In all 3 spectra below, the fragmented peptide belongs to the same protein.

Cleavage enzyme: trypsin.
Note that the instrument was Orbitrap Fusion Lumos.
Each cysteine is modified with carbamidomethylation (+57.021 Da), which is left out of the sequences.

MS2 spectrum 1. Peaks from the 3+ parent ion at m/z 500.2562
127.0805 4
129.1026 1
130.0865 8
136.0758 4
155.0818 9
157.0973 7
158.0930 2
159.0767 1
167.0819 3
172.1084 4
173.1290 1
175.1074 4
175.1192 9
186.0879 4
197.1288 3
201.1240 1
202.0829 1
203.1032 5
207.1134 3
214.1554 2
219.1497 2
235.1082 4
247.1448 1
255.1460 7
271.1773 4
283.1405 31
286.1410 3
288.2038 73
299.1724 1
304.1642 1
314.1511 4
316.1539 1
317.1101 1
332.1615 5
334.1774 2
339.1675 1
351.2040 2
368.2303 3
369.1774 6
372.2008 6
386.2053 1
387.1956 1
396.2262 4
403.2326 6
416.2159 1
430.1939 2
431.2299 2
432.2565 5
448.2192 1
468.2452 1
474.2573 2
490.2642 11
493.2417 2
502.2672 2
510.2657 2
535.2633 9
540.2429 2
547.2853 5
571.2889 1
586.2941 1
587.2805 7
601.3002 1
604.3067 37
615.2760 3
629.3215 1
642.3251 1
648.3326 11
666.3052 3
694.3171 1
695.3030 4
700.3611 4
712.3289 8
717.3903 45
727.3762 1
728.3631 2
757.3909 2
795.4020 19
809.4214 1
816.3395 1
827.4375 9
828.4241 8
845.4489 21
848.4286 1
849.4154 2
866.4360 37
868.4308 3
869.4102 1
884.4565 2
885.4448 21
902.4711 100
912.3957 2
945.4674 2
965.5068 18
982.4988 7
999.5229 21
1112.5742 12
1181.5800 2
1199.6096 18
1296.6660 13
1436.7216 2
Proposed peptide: TTPSFVAFTDKER (prob. 0.99)
Peak identities: 158.0930 = y1-NH3, 175.1074 = a2, 175.1192 = y1, 203.1032 = b2, 286.1410 = int TPS, 304.1642 = y2, 314.1511 = int PSF-H2O, 316.1539 = y5-NH3++, 332.1615 = int PSF, 334.1774 = int SFV, 369.1774 = b4-H2O, 431.2299 = int PSFV, 432.2565 = y3, 474.2573 = y8-H2O++, 502.2672 = int PSFVA, 547.2853 = y4, 648.3326 = y5, 795.4020 = y6, 848.4286 = y7-H2O, 849.4154 = y7-NH3, 866.4360 = y7, 965.5068 = y8, 1112.5742 = y9, 1199.6096 = y10, 1296.6660 = y11

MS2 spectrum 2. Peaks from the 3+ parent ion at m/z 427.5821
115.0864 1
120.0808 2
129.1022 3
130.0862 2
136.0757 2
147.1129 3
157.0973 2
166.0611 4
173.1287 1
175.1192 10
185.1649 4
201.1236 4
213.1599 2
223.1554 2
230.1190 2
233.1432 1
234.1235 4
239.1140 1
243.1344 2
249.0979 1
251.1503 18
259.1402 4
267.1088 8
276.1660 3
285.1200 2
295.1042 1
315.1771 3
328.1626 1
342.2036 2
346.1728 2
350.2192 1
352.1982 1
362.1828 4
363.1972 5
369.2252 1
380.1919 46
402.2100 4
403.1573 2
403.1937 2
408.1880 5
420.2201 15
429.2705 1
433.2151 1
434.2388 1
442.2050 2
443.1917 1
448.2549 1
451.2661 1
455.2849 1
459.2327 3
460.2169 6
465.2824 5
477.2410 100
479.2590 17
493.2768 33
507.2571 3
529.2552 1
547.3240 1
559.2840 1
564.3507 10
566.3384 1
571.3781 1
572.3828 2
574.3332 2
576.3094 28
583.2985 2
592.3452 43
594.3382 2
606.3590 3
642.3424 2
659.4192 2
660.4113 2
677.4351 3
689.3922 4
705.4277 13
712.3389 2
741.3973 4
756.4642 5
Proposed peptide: IHEIVLVGGSTR (prob. 0.99)
Peak identities: 129.1022 = int VG-CO, 157.0973 = int VG, 175.1192 = y1, 185.1649 = int IV-CO, 213.1599 = int IV, 223.1554 = a2, 230.1190 = y5-H2O++, 239.1140 = int HE-CO, 243.1344 = int EI, 249.0979 = int HE-H2O, 251.1503 = b2, 259.1402 = y2-NH3, 267.1088 = int HE, 276.1660 = y2, 342.2036 = int EIV, 346.1728 = y3-NH3, 352.1982 = a3, 362.1828 = b3-H2O, 363.1972 = y3, 380.1919 = b3, 402.2100 = y4-H2O, 403.1937 = y4-NH3, 420.2201 = y4, 455.2849 = int EIVL, 459.2327 = y5-H2O, 460.2169 = y5-NH3, 465.2824 = a4, 477.2410 = y5, 479.2590 = int HEIV, 493.2768 = b4, 559.2840 = y6-NH3, 564.3507 = a5, 574.3332 = b5-H2O, 576.3094 = y6, 592.3452 = b5, 677.4351 = a6, 689.3922 = y7, 705.4277 = b6

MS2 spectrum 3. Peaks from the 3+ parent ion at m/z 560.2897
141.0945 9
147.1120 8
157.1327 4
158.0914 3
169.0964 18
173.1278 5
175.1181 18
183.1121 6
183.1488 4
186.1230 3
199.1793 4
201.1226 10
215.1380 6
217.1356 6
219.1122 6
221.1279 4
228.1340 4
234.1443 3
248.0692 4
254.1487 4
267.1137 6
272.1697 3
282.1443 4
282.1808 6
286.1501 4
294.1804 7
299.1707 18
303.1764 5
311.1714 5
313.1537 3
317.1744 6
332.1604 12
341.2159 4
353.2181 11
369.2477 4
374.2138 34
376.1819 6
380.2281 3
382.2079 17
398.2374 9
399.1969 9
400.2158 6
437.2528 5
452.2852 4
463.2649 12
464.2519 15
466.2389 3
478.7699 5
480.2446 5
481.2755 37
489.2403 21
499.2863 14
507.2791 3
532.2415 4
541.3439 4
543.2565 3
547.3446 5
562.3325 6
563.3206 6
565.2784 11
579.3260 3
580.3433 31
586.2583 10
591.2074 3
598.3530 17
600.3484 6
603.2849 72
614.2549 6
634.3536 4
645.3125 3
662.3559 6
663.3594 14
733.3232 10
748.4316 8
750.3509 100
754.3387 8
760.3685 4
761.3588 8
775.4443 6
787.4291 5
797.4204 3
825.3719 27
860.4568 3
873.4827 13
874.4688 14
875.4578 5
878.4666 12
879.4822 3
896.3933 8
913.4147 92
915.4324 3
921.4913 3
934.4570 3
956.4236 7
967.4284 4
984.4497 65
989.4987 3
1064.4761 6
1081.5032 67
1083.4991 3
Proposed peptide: QAVVTVPAYFNDAQR (prob. 0.99)
Peak identities: 158.0914 = y1-NH3, 169.0964 = int PA, 173.1278 = int VT-CO, 175.1181 = y1, 183.1121 = int VT-H2O, 201.1226 = int VT, 282.1443 = b3-NH3, 286.1501 = y2-NH3, 299.1707 = b3, 303.1764 = y2, 332.1604 = int PAY, 374.2138 = y3, 380.2281 = b4-H2O, 398.2374 = b4, 481.2755 = b5-H2O, 489.2403 = y4, 499.2863 = b5, 580.3433 = b6-H2O, 586.2583 = y5-NH3, 598.3530 = b6, 603.2849 = y5, 733.3232 = y6-NH3, 748.4316 = b8-H2O, 750.3509 = y6, 896.3933 = y7-NH3, 913.4147 = y7, 967.4284 = y8-NH3, 984.4497 = y8, 1064.4761 = y9-NH3, 1081.5032 = y9

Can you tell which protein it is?
Uncharacterized protein (g.27094, A0A1B6F5Q6, Cuerna arida).

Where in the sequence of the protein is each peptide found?
TTPSFVAFTDKER (36-48), QAVVTVPAYFNDAQR (140-154), IHEIVLVGGSTR (330-341).

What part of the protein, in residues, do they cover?
The covered part amounts to 40 of 634 residues (6%).